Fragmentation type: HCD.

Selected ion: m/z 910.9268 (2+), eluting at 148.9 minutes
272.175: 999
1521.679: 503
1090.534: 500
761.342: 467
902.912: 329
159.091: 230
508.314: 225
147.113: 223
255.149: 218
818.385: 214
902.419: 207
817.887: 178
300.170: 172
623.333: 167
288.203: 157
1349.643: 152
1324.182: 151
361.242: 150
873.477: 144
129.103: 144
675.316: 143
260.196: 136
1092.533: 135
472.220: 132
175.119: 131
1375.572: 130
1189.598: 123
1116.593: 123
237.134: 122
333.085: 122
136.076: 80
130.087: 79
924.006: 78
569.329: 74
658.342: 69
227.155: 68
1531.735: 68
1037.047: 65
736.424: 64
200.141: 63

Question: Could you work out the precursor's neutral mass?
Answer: Neutral mass = 2 × (m/z − 1.00728) = 1819.839 Da.

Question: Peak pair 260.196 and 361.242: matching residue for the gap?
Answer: The step is 101.046; threonine (T) has residue mass 101.048 and matches it.

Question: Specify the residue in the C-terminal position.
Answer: Lysine, written K.

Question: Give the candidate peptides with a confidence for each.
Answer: WIGDC(cam)VGC(cam)HLDFTLK [firm]

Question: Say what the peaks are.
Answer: {"147.11": "y1", "260.20": "y2", "361.24": "y3", "508.31": "y4", "623.33": "y5", "736.42": "y6", "873.48": "y7", "1090.53": "y9", "1189.60": "y10", "1349.64": "y11", "675.32": "y11(2+)", "1521.68": "y13", "761.34": "y13(2+)", "817.89": "y14(2+)", "300.17": "b2", "472.22": "b4", "129.10": "y1-H2O", "130.09": "y1-NH3", "272.18": "a2", "902.42": "parent-NH3(2+)", "333.09": "int. GDC(cam)", "159.09": "Imm-W", "818.39": "y14(2+)+i"}

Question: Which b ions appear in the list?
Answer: b2 and b4.